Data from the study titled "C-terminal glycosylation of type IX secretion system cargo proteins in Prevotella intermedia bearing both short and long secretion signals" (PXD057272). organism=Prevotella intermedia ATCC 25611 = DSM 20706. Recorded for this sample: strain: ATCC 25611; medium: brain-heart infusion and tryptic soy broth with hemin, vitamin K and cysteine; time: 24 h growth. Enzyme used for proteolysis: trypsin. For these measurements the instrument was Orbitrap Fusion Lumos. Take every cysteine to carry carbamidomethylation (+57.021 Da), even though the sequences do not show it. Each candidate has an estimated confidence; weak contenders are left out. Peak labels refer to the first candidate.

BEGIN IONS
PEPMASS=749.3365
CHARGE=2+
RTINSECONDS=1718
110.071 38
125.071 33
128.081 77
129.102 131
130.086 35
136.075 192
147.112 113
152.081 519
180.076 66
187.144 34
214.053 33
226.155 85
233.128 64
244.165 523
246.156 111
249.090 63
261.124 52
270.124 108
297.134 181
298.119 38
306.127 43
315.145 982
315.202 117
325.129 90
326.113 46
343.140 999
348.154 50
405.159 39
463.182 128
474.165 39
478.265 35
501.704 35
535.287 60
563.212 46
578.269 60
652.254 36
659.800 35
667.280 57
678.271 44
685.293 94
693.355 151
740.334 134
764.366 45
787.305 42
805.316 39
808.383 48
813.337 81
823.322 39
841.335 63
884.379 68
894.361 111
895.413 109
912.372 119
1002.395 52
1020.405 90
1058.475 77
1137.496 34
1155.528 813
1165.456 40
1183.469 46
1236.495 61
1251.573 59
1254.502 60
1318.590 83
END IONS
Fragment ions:
  147.112 y1
  244.165 y2
  315.202 y3
  478.265 y4
  535.287 y5
  693.355 y7
  808.383 y8
  895.413 y9
  1058.475 y10
  1155.528 y11
  578.269 y11(2+)
  1318.590 y12
  659.800 y12(2+)
  180.076 b1
  343.140 b2
  805.316 b6
  1020.405 b9
  1183.469 b10
  1254.502 b11
  129.102 y1-H2O
  130.086 y1-NH3
  226.155 y2-H2O
  325.129 b2-H2O
  787.305 b6-H2O
  1002.395 b9-H2O
  501.704 b9-H2O(2+)
  1165.456 b10-H2O
  1236.495 b11-H2O
  667.280 b12-H2O(2+)
  152.081 a1
  315.145 a2
  740.334 p-H2O(2+)
  233.128 YP-CO internal
  261.124 YP internal
  348.154 PYS internal
  463.182 PYSD internal
  110.071 imm(H)
  136.075 imm(Y)
Sequences that fit:
1. (ac)-HYPYSDGTGYAPK [0.75]
2. anything else [0.25]